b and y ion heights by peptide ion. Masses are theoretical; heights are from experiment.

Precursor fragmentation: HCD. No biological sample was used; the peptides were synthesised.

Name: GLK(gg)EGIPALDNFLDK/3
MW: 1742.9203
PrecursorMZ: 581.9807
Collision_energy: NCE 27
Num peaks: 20
147.113 2 y1
171.113 1 b2
262.140 3 y2
375.224 1 y3
405.229 2 b7++
413.251 4 b3
432.727 2 y7++
440.748 1 b8++
516.772 100 y9++
522.292 1 y4
542.293 16 b4
599.315 8 b5
636.335 5 y5
712.399 31 b6
751.362 15 y6
787.415 3 y13++
864.446 18 y7
880.489 5 b8
935.483 12 y8
1032.536 20 y9

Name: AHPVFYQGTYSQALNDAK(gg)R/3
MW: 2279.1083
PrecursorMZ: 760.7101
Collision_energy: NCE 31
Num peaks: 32
175.119 23 y1
209.103 100 b2
306.156 3 b3
405.224 7 b4
417.257 11 y2
422.211 8 b7++
450.722 4 b8++
451.246 3 y7++
488.294 30 y3
501.246 5 b9++
552.293 11 b5
603.321 22 y4
626.293 12 b11++
715.356 14 b6
717.364 79 y5
719.358 5 y12++
725.841 10 b13++
830.448 71 y6
843.415 15 b7
900.436 15 b8
901.485 66 y7
938.453 8 y15++
1001.484 26 b9
1029.544 23 y8
1036.513 23 y17++
1116.576 42 y9
1164.547 9 b10
1251.579 6 b11
1279.639 13 y10
1437.708 12 y12
1450.675 6 b13
1565.767 7 y13

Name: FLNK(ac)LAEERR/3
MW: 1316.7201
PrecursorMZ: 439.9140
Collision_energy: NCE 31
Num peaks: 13
166.114 2 y2++
175.119 7 y1
230.635 3 y3++
261.160 4 b2
330.675 3 y5++
331.220 6 y2
387.217 5 y6++
460.263 3 y3
472.270 11 y7++
529.291 100 y8++
585.833 52 y9++
660.342 2 y5
773.426 2 y6

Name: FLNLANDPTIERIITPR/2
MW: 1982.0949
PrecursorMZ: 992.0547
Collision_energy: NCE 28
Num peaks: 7
272.172 2 y2
373.219 1 y3
375.203 3 b3
598.362 100 y10++
755.489 2 y6
788.394 6 b7
1195.716 7 y10